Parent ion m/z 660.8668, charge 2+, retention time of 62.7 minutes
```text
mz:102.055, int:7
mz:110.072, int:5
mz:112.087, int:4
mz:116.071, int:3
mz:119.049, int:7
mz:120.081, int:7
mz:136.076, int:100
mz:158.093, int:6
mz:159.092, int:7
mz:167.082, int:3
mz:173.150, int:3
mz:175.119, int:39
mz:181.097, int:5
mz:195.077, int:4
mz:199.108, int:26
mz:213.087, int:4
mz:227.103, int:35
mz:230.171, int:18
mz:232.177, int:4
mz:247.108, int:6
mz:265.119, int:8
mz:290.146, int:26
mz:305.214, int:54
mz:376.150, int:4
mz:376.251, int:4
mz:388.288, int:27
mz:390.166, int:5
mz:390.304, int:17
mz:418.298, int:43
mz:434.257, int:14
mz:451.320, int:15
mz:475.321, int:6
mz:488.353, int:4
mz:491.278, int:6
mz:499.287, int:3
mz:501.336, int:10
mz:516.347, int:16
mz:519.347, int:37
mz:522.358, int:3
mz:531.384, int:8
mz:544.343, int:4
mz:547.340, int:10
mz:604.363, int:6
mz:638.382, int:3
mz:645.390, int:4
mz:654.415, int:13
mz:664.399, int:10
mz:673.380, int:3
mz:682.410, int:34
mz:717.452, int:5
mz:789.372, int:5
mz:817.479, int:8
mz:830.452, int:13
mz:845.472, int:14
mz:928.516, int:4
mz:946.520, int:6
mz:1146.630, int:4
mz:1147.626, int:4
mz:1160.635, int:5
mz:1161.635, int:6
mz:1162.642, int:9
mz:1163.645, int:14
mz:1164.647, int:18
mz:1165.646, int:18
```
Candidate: [TMTpro]-ADLIWNER, strong, 90%
Formula: C53[13C]7H94N14[15N]2O17
Calculated mass: 1319.7158 Da
Precursor mass error: +2.4 ppm
Order not shown by the fragments: W5-E7
Annotation:
```text
mz:102.055, int:7, annotation:E immonium
mz:110.072, int:5, annotation:unassigned
mz:112.087, int:4, annotation:R-NH3 immonium
mz:116.071, int:3, annotation:unassigned
mz:119.049, int:7, annotation:unassigned
mz:120.081, int:7, annotation:unassigned
mz:136.076, int:100, annotation:unassigned
mz:158.093, int:6, annotation:y1-NH3
mz:159.092, int:7, annotation:W immonium
mz:167.082, int:3, annotation:unassigned
mz:173.150, int:3, annotation:unassigned
mz:175.119, int:39, annotation:y1
mz:181.097, int:5, annotation:unassigned
mz:195.077, int:4, annotation:unassigned
mz:199.108, int:26, annotation:unassigned
mz:213.087, int:4, annotation:unassigned
mz:227.103, int:35, annotation:unassigned
mz:230.171, int:18, annotation:unassigned
mz:232.177, int:4, annotation:unassigned
mz:247.108, int:6, annotation:unassigned
mz:265.119, int:8, annotation:unassigned
mz:290.146, int:26, annotation:unassigned
mz:305.214, int:54, annotation:cleaved tag
mz:376.150, int:4, annotation:unassigned
mz:376.251, int:4, annotation:b1
mz:388.288, int:27, annotation:unassigned
mz:390.166, int:5, annotation:unassigned
mz:390.304, int:17, annotation:unassigned
mz:418.298, int:43, annotation:unassigned
mz:434.257, int:14, annotation:unassigned
mz:451.320, int:15, annotation:unassigned
mz:475.321, int:6, annotation:unassigned
mz:488.353, int:4, annotation:unassigned
mz:491.278, int:6, annotation:b2
mz:499.287, int:3, annotation:unassigned
mz:501.336, int:10, annotation:unassigned
mz:516.347, int:16, annotation:unassigned
mz:519.347, int:37, annotation:unassigned
mz:522.358, int:3, annotation:unassigned
mz:531.384, int:8, annotation:unassigned
mz:544.343, int:4, annotation:unassigned
mz:547.340, int:10, annotation:unassigned
mz:604.363, int:6, annotation:b3
mz:638.382, int:3, annotation:unassigned
mz:645.390, int:4, annotation:unassigned
mz:654.415, int:13, annotation:unassigned
mz:664.399, int:10, annotation:unassigned
mz:673.380, int:3, annotation:unassigned
mz:682.410, int:34, annotation:unassigned
mz:717.452, int:5, annotation:b4
mz:789.372, int:5, annotation:unassigned
mz:817.479, int:8, annotation:unassigned
mz:830.452, int:13, annotation:y6
mz:845.472, int:14, annotation:unassigned
mz:928.516, int:4, annotation:unassigned
mz:946.520, int:6, annotation:unassigned
mz:1146.630, int:4, annotation:unassigned
mz:1147.626, int:4, annotation:unassigned
mz:1160.635, int:5, annotation:unassigned
mz:1161.635, int:6, annotation:unassigned
mz:1162.642, int:9, annotation:unassigned
mz:1163.645, int:14, annotation:unassigned
mz:1164.647, int:18, annotation:unassigned
mz:1165.646, int:18, annotation:unassigned
```

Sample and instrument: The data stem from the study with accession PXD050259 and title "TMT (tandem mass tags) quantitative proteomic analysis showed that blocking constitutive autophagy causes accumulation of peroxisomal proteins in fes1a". Sample origin: Arabidopsis thaliana. Experimental condition: material: seedlings; medium: MS solid medium. The enzyme used for digestion was trypsin. Acquisition: HCD on Q Exactive HF.